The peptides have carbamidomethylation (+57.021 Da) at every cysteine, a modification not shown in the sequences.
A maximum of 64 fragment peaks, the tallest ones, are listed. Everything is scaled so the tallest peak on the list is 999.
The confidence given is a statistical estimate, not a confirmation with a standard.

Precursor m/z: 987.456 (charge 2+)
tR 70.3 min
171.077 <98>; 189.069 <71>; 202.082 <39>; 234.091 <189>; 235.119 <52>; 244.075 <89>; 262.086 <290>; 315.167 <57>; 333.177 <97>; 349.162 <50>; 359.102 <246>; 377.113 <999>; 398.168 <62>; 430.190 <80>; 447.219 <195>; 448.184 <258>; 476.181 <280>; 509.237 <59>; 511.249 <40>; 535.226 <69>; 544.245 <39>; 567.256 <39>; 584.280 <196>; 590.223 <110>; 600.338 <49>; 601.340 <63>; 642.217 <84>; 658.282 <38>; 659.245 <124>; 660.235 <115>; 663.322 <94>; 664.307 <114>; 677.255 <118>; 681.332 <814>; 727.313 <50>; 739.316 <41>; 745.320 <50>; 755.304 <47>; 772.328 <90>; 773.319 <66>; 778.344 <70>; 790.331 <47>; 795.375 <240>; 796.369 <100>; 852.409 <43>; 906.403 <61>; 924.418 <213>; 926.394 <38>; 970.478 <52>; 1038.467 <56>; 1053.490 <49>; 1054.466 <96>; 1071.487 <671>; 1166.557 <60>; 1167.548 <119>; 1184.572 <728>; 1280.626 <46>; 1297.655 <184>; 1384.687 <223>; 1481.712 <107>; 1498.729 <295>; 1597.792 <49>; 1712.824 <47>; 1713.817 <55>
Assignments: 377.113 (b3) | 681.332 (y6) | 1184.572 (y10) | 1071.487 (y9) | 1498.729 (y13) | 262.086 (b2) | 476.181 (b4) | 448.184 (a4) | 359.102 (b3-H2O) | 795.375 (y7) | 1384.687 (y12) | 924.418 (y8) | 584.280 (y5) | 447.219 (y4) | 234.091 (a2) | 1297.655 (y11) | 659.245 (b6-H2O) | 1167.548 (y10-NH3) | 677.255 (b6) | 660.235 (b6-NH3) | 664.307 (y6-NH3) | 590.223 (b5) | 1481.712 (y13-NH3) | 333.177 (y3) | 1054.466 (y9-NH3) | 663.322 (y6-H2O) | 772.328 (b7-H2O) | 244.075 (b2-H2O) | 430.190 (y4-NH3) | 778.344 (y7-NH3) | 535.226 (internal PHNGE) | 773.319 (b7-NH3) | 906.403 (y8-H2O) | 1166.557 (y10-H2O) | 315.167 (y3-H2O) | 1713.817 (y15 13C) | 235.119 (internal PH) | 349.162 (internal NPH) | 1597.792 (y14) | 1712.824 (y15) | 1280.626 (y11-NH3) | 567.256 (y5-NH3) | 202.082 (internal NS)
Best hit: CTDVNSIIFENPHNGEK - 99%
Modified residues: only the fixed ones
Matched intensity: 87%
Cleavages seen: 13 of 16
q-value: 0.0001
Source protein: Apolipophorin protein (I, G1UIS8)
Residues: 270-286
Protein's organism: Bombyx mori
Neutral mass: 1972.897 Da

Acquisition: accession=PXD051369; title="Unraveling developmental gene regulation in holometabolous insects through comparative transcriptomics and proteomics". The analysed material came from Bombyx mori. Sample details: material: whole animal; time: egg, freshly laid (white); stage: egg. The proteins were cleaved with trypsin. Instrument: Orbitrap Exploris 480, HCD.